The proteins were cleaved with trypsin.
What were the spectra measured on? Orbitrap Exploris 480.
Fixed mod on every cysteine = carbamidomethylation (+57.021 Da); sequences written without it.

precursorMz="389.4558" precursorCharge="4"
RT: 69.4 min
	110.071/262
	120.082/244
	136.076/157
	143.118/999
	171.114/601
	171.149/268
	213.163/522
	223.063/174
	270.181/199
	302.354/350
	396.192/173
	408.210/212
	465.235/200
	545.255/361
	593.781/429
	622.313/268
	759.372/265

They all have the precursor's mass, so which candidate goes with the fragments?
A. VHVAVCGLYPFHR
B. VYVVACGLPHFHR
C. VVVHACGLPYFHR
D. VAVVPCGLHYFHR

(D)

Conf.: very high
Assigned peaks:
622.313,y(4)
759.372,y(5)
465.235,y(7)++
545.255,y(8)++
593.781,y(9)++
396.192,y(9)+++
171.114,b(2)
270.181,b(3)
143.118,a(2)
110.071,immonium H
120.082,immonium F
136.076,immonium Y